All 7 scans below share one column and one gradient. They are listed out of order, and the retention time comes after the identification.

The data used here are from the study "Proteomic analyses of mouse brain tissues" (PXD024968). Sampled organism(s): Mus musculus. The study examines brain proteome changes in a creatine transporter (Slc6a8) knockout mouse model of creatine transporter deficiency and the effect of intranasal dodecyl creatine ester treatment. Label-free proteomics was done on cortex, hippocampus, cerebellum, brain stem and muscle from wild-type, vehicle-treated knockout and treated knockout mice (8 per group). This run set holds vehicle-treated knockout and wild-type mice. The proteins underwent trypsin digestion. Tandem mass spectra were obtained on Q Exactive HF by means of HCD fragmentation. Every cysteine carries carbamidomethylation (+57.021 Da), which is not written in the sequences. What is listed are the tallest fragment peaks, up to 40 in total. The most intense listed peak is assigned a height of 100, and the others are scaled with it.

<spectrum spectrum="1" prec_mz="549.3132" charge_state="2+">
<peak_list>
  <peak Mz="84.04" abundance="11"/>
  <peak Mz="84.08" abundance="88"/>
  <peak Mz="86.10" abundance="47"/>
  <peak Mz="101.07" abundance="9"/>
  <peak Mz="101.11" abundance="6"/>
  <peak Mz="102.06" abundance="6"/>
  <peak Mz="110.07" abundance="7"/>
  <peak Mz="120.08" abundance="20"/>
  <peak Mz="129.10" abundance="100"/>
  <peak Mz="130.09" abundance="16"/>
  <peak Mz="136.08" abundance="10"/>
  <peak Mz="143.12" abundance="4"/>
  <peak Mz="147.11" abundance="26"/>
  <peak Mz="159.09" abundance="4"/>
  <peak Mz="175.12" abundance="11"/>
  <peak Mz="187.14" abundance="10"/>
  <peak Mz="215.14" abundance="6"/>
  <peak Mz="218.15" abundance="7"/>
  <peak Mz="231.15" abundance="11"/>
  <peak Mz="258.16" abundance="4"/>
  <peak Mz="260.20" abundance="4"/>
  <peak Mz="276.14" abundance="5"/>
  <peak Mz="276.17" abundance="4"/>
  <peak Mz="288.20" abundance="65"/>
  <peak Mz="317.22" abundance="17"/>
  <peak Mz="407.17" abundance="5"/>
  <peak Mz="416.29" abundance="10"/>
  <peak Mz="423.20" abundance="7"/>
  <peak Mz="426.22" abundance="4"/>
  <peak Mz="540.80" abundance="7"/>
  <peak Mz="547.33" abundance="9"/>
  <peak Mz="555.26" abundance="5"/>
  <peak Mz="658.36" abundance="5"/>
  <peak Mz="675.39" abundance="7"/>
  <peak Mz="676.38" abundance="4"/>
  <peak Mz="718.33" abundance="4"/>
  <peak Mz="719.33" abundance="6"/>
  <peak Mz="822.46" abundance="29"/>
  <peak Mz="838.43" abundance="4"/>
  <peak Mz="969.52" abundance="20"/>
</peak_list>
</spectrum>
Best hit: KFFQMVGLK
How sure: high, 99%
Ions assigned:
* 147.11 = y(1)
* 260.20 = y(2)
* 317.22 = y(3)
* 416.29 = y(4)
* 547.33 = y(5)
* 675.39 = y(6)
* 822.46 = y(7)
* 969.52 = y(8)
* 276.17 = b(2)
* 838.43 = b(7)
* 129.10 = y(1)-H2O
* 130.09 = y(1)-NH3
* 658.36 = y(6)-NH3
* 258.16 = b(2)-H2O
* 101.11 = a(1)
* 540.80 = precursor-NH3²⁺
* 407.17 = int(FQM)
* 84.04 = imm(Q-NH3)
* 84.08 = imm(K-NH3)
* 86.10 = imm(L/I)
* 101.07 = imm(Q)
* 120.08 = imm(F)
Retention time: 47.7 min

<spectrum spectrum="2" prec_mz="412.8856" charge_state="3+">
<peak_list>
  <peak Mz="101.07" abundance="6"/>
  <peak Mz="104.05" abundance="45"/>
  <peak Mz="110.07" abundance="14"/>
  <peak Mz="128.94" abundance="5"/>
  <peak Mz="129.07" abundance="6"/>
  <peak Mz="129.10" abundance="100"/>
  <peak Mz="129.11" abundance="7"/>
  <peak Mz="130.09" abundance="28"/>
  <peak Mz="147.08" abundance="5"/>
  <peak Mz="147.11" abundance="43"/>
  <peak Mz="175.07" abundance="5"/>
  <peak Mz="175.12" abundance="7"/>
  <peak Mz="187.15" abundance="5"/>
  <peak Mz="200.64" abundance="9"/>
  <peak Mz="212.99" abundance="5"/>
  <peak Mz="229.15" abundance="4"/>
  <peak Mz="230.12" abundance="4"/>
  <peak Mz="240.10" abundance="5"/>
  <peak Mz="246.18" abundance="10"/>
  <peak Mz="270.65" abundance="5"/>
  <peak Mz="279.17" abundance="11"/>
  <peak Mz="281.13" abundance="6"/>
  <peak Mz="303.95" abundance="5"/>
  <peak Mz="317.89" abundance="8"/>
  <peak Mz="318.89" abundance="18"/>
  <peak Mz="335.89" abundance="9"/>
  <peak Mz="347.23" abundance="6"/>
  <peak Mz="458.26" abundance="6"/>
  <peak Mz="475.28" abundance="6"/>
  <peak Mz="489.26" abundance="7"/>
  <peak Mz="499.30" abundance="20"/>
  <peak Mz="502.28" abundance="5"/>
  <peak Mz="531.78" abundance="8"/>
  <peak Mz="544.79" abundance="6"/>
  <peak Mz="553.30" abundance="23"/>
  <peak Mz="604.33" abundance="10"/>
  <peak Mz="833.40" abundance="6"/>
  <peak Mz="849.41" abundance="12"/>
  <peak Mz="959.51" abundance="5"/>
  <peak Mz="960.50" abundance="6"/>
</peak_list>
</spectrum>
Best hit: MKKNMEQTVK
How sure: high, 99%
Ions assigned:
* 147.11 = y(1)
* 246.18 = y(2)
* 347.23 = y(3)
* 475.28 = y(4)
* 604.33 = y(5)
* 849.41 = y(7)
* 489.26 = y(8)²⁺
* 553.30 = y(9)²⁺
* 502.28 = b(4)
* 129.10 = y(1)-H2O
* 130.09 = y(1)-NH3
* 458.26 = y(4)-NH3
* 959.51 = y(8)-H2O
* 960.50 = y(8)-NH3
* 544.79 = y(9)-NH3²⁺
* 230.12 = int(QT)
* 101.07 = imm(Q)
* 104.05 = imm(M)
Retention time: 8.0 min

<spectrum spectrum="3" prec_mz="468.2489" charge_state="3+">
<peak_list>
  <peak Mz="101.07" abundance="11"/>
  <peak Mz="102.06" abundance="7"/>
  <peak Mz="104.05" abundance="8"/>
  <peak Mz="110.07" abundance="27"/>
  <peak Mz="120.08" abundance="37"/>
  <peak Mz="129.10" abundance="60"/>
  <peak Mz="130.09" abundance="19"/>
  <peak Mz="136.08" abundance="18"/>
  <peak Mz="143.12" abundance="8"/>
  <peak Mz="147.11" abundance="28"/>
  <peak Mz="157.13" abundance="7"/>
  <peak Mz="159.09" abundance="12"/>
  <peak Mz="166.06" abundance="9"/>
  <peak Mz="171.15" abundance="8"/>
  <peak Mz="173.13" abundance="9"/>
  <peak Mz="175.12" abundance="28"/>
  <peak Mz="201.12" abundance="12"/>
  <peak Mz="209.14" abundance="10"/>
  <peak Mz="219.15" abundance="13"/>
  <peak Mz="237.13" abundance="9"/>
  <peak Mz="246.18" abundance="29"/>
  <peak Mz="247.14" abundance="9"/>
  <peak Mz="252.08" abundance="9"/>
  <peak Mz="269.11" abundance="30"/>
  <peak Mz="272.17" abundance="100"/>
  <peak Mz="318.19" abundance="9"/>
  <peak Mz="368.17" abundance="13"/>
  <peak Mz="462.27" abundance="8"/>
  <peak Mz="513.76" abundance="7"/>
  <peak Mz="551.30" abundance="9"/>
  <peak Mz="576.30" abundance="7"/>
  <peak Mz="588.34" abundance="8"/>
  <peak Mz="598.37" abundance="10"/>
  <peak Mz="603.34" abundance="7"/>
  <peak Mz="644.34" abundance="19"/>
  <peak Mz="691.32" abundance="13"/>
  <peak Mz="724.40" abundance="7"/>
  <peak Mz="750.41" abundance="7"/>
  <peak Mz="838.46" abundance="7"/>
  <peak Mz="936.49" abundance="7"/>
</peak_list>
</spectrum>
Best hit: MHVVWFKNDVK
How sure: high, 99%
Ions assigned:
* 147.11 = y(1)
* 246.18 = y(2)
* 603.34 = y(5)
* 750.41 = y(6)
* 936.49 = y(7)
* 269.11 = b(2)
* 368.17 = b(3)
* 129.10 = y(1)-H2O
* 130.09 = y(1)-NH3
* 104.05 = imm(M)
* 110.07 = imm(H)
* 120.08 = imm(F)
* 159.09 = imm(W)
Retention time: 36.8 min

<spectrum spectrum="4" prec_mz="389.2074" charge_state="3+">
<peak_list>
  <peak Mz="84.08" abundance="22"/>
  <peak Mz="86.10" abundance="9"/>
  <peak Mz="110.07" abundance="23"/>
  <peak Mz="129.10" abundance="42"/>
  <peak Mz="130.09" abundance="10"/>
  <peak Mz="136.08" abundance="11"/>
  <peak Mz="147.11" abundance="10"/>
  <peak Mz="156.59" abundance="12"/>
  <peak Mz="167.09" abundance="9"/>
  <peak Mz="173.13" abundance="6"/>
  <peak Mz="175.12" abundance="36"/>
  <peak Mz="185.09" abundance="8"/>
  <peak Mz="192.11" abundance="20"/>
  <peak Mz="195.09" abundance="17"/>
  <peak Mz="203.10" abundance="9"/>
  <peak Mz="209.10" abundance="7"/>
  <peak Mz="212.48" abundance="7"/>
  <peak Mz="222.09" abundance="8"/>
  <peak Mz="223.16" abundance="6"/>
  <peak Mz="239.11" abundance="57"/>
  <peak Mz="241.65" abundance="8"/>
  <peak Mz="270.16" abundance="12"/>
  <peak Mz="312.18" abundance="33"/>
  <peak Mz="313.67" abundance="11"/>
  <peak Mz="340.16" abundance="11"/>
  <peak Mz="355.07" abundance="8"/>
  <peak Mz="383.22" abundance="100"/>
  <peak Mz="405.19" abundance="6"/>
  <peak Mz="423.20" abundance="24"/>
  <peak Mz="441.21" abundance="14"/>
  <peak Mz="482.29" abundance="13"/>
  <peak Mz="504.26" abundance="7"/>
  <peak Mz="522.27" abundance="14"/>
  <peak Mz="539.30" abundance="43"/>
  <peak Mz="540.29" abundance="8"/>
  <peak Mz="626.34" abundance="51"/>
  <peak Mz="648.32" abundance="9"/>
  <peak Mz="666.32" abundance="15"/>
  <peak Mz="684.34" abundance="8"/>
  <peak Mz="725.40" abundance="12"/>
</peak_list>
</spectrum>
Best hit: THTTVSGVAHR
How sure: high, 99%
Ions assigned:
* 175.12 = y(1)
* 312.18 = y(2)
* 156.59 = y(2)²⁺
* 383.22 = y(3)
* 192.11 = y(3)²⁺
* 482.29 = y(4)
* 241.65 = y(4)²⁺
* 539.30 = y(5)
* 270.16 = y(5)²⁺
* 626.34 = y(6)
* 313.67 = y(6)²⁺
* 725.40 = y(7)
* 239.11 = b(2)
* 340.16 = b(3)
* 441.21 = b(4)
* 684.34 = b(7)
* 423.20 = b(4)-H2O
* 522.27 = b(5)-H2O
* 666.32 = b(7)-H2O
* 185.09 = int(TT-H2O)
* 203.10 = int(TT)
* 209.10 = int(AH)
* 110.07 = imm(H)
Retention time: 8.9 min

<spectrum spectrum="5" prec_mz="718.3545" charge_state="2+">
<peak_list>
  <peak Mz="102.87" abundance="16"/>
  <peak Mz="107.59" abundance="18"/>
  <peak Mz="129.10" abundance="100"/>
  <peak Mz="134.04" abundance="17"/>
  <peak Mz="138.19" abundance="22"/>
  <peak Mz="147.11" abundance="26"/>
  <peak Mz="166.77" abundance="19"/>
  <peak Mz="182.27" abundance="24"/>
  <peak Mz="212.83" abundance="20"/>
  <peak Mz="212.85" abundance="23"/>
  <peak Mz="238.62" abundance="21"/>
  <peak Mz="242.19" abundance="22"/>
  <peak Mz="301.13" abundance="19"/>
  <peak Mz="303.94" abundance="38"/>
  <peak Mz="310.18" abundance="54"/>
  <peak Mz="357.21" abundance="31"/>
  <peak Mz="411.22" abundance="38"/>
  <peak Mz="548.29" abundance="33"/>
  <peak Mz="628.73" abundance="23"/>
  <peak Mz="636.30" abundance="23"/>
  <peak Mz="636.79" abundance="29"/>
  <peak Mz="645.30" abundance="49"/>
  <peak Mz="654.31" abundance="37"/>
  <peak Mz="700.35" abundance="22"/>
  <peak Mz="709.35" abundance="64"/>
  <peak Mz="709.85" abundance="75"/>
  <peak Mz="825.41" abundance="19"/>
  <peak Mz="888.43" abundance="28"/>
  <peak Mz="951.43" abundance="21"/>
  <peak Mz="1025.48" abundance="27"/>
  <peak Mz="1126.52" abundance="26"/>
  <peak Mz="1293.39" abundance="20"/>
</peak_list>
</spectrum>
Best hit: KLDQCKDHTYK
How sure: high, 99%
Ions assigned:
* 147.11 = y(1)
* 310.18 = y(2)
* 411.22 = y(3)
* 548.29 = y(4)
* 951.43 = y(7)
* 654.31 = y(10)²⁺
* 242.19 = b(2)
* 357.21 = b(3)
* 645.30 = b(5)
* 888.43 = b(7)
* 1025.48 = b(8)
* 1126.52 = b(9)
* 129.10 = y(1)-H2O
* 636.30 = b(10)-H2O²⁺
* 636.79 = b(10)-NH3²⁺
* 709.35 = precursor-H2O²⁺
* 709.85 = precursor-NH3²⁺
Retention time: 7.1 min

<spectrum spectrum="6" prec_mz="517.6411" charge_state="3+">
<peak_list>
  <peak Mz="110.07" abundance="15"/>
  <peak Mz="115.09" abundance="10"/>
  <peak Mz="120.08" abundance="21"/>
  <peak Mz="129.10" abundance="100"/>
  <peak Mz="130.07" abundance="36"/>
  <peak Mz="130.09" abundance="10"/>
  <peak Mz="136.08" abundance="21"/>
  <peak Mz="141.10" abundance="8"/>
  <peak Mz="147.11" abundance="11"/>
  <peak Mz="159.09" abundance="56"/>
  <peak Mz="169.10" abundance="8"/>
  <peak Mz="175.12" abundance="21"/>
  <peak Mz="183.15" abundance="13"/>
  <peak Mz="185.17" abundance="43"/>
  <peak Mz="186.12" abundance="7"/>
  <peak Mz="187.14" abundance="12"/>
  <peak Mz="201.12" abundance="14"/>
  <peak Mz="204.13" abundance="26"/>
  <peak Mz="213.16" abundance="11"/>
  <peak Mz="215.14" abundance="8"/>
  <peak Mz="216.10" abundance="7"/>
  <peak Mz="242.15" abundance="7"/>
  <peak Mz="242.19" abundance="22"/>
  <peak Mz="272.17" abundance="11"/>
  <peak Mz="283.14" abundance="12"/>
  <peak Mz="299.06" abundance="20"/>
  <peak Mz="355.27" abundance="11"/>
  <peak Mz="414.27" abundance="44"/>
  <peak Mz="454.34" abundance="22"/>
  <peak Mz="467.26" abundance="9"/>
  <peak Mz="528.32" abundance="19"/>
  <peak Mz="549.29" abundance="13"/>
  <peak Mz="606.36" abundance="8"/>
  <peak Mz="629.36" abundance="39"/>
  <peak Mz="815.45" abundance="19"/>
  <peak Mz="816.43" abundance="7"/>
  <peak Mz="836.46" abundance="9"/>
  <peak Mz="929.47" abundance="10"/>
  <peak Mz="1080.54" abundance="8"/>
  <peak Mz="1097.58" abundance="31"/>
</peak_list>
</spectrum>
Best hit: VLKIPANWTNPLGK
How sure: high, 99%
Ions assigned:
* 147.11 = y(1)
* 204.13 = y(2)
* 414.27 = y(4)
* 528.32 = y(5)
* 629.36 = y(6)
* 815.45 = y(7)
* 929.47 = y(8)
* 1097.58 = y(10)
* 549.29 = y(10)²⁺
* 213.16 = b(2)
* 454.34 = b(4)
* 129.10 = y(1)-H2O
* 130.09 = y(1)-NH3
* 186.12 = y(2)-H2O
* 1080.54 = y(10)-NH3
* 185.17 = a(2)
* 141.10 = int(PA-CO)
* 169.10 = int(PA)
* 216.10 = int(TN)
* 242.19 = int(LK)
* 283.14 = int(PAN)
* 355.27 = int(LKI)
* 159.09 = imm(W)
Retention time: 61.6 min

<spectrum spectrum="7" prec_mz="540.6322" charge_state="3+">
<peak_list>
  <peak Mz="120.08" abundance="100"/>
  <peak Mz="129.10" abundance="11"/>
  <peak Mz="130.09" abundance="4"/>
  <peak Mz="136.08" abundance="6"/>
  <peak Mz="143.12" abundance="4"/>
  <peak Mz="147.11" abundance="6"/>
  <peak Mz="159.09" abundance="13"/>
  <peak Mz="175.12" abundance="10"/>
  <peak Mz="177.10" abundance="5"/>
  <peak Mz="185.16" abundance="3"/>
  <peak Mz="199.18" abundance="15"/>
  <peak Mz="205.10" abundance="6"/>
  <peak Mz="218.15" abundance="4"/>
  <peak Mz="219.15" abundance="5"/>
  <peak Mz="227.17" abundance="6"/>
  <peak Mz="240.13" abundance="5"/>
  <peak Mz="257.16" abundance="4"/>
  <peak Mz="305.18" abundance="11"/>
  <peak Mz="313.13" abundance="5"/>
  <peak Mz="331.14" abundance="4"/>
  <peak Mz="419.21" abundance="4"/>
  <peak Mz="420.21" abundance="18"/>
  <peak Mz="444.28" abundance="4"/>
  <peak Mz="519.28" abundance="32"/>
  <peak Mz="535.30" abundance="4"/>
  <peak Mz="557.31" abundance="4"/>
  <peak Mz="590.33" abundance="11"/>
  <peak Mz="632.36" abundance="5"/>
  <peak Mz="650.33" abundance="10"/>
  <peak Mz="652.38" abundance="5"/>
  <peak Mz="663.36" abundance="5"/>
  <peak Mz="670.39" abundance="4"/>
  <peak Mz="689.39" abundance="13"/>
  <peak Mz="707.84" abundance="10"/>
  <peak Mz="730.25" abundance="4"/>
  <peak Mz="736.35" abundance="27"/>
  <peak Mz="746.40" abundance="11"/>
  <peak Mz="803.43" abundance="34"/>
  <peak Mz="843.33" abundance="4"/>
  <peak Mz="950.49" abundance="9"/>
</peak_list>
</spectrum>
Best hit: LLWGSLFGGGLVDSAK
How sure: high, 99%
Ions assigned:
* 147.11 = y(1)
* 218.15 = y(2)
* 305.18 = y(3)
* 420.21 = y(4)
* 519.28 = y(5)
* 632.36 = y(6)
* 689.39 = y(7)
* 746.40 = y(8)
* 803.43 = y(9)
* 950.49 = y(10)
* 227.17 = b(2)
* 557.31 = b(5)
* 670.39 = b(6)
* 129.10 = y(1)-H2O
* 130.09 = y(1)-NH3
* 652.38 = b(6)-H2O
* 199.18 = a(2)
* 177.10 = int(FG-CO)
* 205.10 = int(FG)
* 313.13 = int(WGS-H2O)
* 331.14 = int(WGS)
* 120.08 = imm(F)
* 159.09 = imm(W)
Retention time: 84.2 min